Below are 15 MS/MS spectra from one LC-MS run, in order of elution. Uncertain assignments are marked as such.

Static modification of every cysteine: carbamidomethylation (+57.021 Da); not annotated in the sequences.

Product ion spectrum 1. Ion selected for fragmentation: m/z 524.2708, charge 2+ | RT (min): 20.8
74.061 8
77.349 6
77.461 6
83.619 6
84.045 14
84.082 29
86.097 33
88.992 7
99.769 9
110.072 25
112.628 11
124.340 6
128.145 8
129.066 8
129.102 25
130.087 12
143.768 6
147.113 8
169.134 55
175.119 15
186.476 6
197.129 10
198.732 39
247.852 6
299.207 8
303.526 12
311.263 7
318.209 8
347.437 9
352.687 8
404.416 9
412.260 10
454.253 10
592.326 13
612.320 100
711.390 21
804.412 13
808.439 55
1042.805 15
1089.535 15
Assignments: {"y1": 175.12, "y4": 454.25, "y6": 612.32, "y7": 711.39, "y8": 808.44, "a1": 84.05, "imm(H)": 110.07}
Best hit: (pyro)-QQPVSAAHAR (99%)

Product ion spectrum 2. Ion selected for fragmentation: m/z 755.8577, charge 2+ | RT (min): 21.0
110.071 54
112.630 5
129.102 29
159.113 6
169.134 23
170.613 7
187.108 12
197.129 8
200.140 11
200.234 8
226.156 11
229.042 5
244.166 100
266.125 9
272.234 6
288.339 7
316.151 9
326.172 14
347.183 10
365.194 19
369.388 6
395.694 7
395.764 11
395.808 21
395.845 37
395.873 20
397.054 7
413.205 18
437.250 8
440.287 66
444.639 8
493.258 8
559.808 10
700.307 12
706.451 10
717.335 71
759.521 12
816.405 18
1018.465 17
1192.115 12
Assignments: {"y6": 717.34, "y7": 816.41, "y9": 1018.47, "b3": 365.19, "b4": 493.26, "y1-H2O": 129.10, "y6-NH3": 700.31, "b3-H2O": 347.18, "a2": 200.14, "imm(H)": 110.07}
Best hit: NIHQSDVPNNNMK (90%)

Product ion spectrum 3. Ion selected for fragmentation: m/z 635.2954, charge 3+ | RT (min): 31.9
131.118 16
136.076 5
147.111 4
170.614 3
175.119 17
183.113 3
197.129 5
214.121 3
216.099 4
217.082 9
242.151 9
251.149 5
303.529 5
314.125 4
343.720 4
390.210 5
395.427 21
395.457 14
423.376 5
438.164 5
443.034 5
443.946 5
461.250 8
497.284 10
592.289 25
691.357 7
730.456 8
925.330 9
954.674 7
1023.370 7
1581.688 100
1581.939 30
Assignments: {"y1": 175.12, "y3": 390.21, "y4": 461.25, "y5": 592.29, "y6": 691.36, "b2": 242.15}
Best hit: LQSELEDM(ox)NHVMASQR (90%)

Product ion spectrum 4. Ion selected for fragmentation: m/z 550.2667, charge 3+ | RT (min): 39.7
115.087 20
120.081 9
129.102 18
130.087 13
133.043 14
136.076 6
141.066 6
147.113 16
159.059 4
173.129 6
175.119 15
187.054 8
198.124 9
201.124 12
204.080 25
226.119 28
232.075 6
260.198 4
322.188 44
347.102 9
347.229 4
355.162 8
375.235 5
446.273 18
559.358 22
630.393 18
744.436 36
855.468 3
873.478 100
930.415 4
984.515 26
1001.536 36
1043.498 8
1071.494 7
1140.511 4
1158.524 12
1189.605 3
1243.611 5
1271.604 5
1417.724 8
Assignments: {"y1": 147.11, "y2": 260.20, "y3": 347.23, "y10": 1189.61, "y12": 1417.72, "b2": 232.08, "b3": 347.10, "y1-H2O": 129.10, "y1-NH3": 130.09, "y6-NH3^2": 322.19, "a1": 133.04, "a2": 204.08}
Best hit: CADIEEDRLAESIK (90%)

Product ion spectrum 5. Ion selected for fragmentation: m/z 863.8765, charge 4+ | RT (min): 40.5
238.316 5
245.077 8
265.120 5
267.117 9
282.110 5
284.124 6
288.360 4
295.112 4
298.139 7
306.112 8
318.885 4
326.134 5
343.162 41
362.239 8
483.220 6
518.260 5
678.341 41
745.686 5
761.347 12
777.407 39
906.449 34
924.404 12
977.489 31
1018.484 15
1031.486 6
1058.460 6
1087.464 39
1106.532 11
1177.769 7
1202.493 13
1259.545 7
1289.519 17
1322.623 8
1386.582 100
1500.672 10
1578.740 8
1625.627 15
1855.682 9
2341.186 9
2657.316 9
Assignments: {"y3": 362.24, "y6": 678.34, "y7": 777.41, "y8": 906.45, "y9": 977.49, "y10": 1106.53, "y14": 1578.74, "b3": 343.16, "b3-NH3": 326.13, "b5-H2O": 483.22, "internal ED": 245.08, "internal M(ox)F-CO": 267.12, "internal M(ox)F": 295.11, "internal SAM(ox)": 306.11}
Best hit: NDLSAM(ox)FSYEDEPETEKESQEAEVSNDSKK (90%)

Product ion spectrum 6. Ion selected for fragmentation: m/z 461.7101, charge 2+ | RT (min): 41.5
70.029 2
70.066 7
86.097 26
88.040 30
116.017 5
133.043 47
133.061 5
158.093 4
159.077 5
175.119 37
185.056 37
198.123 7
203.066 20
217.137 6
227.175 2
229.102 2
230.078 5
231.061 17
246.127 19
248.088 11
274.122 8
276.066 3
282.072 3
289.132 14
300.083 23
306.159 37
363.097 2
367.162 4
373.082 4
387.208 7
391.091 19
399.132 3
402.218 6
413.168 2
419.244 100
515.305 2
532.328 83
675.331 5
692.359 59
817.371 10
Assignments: {"y1": 175.12, "y2": 306.16, "y3": 419.24, "y4": 532.33, "y5": 692.36, "b2": 231.06, "b3": 391.09, "y1-NH3": 158.09, "y2-NH3": 289.13, "y3-NH3": 402.22, "y4-NH3": 515.31, "y5-NH3": 675.33, "b3-H2O": 373.08, "a1": 88.04, "a2": 203.07, "a3": 363.10, "internal LL": 227.18, "internal CL-CO": 246.13, "internal CL": 274.12, "internal DC": 276.07, "internal CLL": 387.21, "imm(L/I)": 86.10, "imm(C(cam))": 133.04}
Best hit: DDCLLMR (99%)

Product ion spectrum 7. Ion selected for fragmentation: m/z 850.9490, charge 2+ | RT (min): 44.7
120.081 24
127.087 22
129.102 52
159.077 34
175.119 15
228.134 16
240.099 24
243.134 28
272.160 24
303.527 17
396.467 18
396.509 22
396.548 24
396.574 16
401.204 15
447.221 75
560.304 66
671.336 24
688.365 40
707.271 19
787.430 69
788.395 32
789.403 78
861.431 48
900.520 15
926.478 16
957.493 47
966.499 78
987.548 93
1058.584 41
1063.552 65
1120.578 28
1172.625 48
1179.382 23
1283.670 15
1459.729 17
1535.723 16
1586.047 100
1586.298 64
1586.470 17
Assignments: {"y4": 447.22, "y5": 560.30, "y6": 688.37, "y7": 787.43, "y8": 900.52, "y9": 987.55, "y10": 1058.58, "y11": 1172.63, "b2": 159.08, "b3": 272.16, "b4": 401.20, "y1-H2O": 129.10, "y6-NH3": 671.34, "y12-NH3": 1283.67}
Best hit: SALEQNASIVQIGNEK (99%)

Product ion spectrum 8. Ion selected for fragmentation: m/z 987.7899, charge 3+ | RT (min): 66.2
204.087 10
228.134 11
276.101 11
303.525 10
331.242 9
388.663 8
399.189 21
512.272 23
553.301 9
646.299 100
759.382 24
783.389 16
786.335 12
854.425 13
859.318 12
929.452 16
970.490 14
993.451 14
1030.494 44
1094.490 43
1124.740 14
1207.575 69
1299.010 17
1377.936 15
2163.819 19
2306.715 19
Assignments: {"y5": 646.30, "y6": 759.38, "y8": 993.45, "y9": 1094.49, "y10": 1207.58, "b4": 399.19, "b5": 512.27, "b8": 783.39, "b9": 854.43, "y8-CH4SO": 929.45, "y9-CH4SO": 1030.49, "internal NI": 228.13, "internal PAELAA": 553.30}
Best hit: TPAELAAEANEADDENILTSM(ox)LPENMR (90%)

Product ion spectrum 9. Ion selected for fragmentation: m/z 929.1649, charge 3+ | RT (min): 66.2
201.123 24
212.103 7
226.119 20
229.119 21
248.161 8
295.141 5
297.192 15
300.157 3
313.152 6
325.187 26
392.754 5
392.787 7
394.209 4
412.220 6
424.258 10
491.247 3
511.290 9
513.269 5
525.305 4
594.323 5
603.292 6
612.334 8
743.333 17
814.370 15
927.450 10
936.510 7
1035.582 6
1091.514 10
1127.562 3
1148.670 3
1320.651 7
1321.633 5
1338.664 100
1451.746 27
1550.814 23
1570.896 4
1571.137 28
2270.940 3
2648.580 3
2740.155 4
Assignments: {"y2": 248.16, "y4": 491.25, "y6": 743.33, "y7": 814.37, "y8": 927.45, "y10": 1127.56, "y12": 1338.66, "y13": 1451.75, "y14": 1550.81, "b2": 229.12, "b3": 300.16, "y12-H2O": 1320.65, "y12-NH3": 1321.63, "a2": 201.12, "internal PN": 212.10, "internal APG": 226.12, "internal PNT-H2O": 295.14, "internal PNT": 313.15, "internal LPN": 325.19, "internal LPNS": 412.22, "internal VLPN": 424.26, "internal PGAVVS": 511.29, "internal PNTIV": 525.31}
Best hit: DLAPGAVVSPNTIVLPNSLLAHDQDTK (90%)

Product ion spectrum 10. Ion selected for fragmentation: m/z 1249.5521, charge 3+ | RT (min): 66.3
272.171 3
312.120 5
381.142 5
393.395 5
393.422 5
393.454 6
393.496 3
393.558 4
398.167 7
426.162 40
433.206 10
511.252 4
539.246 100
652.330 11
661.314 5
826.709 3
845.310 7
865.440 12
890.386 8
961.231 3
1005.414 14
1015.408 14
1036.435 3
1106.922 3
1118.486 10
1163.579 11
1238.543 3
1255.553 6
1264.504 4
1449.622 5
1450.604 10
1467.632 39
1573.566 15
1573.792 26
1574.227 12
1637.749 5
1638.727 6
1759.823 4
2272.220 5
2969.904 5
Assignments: {"y4": 433.21, "y6": 661.31, "y8": 890.39, "y9": 1005.41, "y10": 1118.49, "y11": 1255.55, "y13": 1467.63, "y15": 1637.75, "b3": 312.12, "b4": 426.16, "b5": 539.25, "b6": 652.33, "b8": 865.44, "y11-NH3": 1238.54, "y13-H2O": 1449.62, "y13-NH3": 1450.60, "a4": 398.17, "a5": 511.25}
Best hit: (pyro)-QEANLLNVDLGDPNDKDCDGIPDHIDNDLDNDGK (90%)

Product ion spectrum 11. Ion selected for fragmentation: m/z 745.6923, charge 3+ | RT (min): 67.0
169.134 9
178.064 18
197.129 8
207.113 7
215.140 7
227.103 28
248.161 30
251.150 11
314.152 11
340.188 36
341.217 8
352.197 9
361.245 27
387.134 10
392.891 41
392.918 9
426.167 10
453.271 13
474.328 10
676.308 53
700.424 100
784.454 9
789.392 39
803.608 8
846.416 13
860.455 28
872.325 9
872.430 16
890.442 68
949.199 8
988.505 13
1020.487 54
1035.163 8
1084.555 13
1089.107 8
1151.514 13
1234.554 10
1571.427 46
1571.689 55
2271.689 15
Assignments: {"y2": 248.16, "y3": 361.25, "y4": 474.33, "y6": 700.42, "y7": 860.46, "y8": 1020.49, "b3": 426.17, "b5": 676.31, "b6": 789.39, "b7": 890.44, "b9": 1084.56, "b7-H2O": 872.43, "internal IT-H2O": 197.13, "internal IT": 215.14, "internal PE": 227.10, "internal LH": 251.15, "internal PEI": 340.19, "internal HIT": 352.20, "internal CPE": 387.13, "internal PEIL": 453.27}
Best hit: YDFLHITPPMCCPEILTK (99%)

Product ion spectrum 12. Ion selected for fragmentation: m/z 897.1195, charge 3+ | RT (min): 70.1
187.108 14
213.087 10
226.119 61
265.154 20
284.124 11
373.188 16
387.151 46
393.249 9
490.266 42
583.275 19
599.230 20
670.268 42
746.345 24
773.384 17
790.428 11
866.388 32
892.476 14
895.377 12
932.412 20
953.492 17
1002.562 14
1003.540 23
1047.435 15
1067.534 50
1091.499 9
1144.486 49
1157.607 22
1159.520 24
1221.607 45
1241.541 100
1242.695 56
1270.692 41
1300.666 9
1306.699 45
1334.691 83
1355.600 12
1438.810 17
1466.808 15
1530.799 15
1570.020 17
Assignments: {"y2": 265.15, "y4": 490.27, "y7": 773.38, "y11": 1159.52, "b6": 790.43, "b7": 953.49, "b8": 1067.53, "b10": 1221.61, "b11": 1334.69, "b8-CH4SO": 1003.54, "b10-CH4SO": 1157.61, "b11-CH4SO": 1270.69, "b13-CH4SO": 1466.81, "a11": 1306.70, "internal PDA": 284.12, "internal PQF": 373.19, "internal PSSD": 387.15, "internal PVPSSD": 583.28, "internal PSSDPD": 599.23}
Best hit: YM(ox)RPLLYNPGIPVPSSDPDAPQFV (90%)
Probably co-isolated: DVDPPTPLDSALLNPPDADYSYSAR (3+), giving y6 746.35, y8 932.41, y9 1047.44, y10 1144.49, y11 1241.54

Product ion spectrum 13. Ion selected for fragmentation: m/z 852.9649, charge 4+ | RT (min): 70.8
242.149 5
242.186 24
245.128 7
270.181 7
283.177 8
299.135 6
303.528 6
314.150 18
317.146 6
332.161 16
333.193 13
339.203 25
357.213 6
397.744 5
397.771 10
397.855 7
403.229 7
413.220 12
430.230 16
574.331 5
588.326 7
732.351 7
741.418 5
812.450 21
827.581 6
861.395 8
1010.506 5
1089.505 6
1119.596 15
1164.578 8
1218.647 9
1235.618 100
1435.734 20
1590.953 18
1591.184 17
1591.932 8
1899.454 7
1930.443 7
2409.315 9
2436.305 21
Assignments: {"y2": 333.19, "y5": 574.33, "y10": 1119.60, "y22": 2436.31, "y22^2": 1218.65, "b4": 430.23}
Best hit: ISTQLPFSVPGKPSRPEIQNITETTIGLAWK (60%)

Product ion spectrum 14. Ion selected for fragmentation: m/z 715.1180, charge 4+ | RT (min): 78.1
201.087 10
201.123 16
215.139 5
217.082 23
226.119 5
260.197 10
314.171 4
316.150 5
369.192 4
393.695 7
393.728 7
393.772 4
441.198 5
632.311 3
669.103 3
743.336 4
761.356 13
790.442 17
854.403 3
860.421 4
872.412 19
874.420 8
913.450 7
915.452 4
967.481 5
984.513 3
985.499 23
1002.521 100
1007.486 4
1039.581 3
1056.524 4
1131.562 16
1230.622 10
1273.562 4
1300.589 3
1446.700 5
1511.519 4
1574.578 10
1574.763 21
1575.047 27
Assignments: {"y2": 260.20, "y7": 790.44, "y9": 1002.52, "y10": 1131.56, "y11": 1230.62, "y13": 1446.70, "y24^3": 915.45, "b2": 201.12, "b7": 872.41, "b8": 985.50, "y9-H2O": 984.51, "b3-H2O": 369.19, "b7-H2O": 854.40, "b8-H2O": 967.48, "internal AE": 201.09, "internal SE": 217.08, "internal IAE": 314.17, "internal SEV": 316.15, "internal VEPD": 441.20}
Best hit: LSWLQEDLIAEISEVEPDTSRGEIK (90%)

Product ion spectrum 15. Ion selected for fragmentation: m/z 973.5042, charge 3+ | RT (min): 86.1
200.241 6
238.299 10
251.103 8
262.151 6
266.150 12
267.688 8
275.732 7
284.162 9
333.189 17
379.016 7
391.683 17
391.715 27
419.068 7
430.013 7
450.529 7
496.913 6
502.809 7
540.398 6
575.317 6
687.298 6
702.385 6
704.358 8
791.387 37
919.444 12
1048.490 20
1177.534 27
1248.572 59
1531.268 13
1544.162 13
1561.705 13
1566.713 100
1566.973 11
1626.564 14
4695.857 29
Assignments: {"y2": 262.15, "y3": 333.19, "y5": 575.32, "y6": 704.36, "y7": 791.39, "y8": 919.44, "y9": 1048.49, "y10": 1177.53, "y11": 1248.57, "y14": 1561.71, "b2": 251.10, "internal PSV-H2O": 266.15, "internal PSV": 284.16}
Best hit: YSPSVILALLQTANAQAEEQSEELASR (90%)

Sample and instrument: The biological material was derived from Schistosoma mansoni. Sample conditions: material: esophageal fragment; time: adult, 45 days after mouse infection. Proteins were proteolysed with trypsin.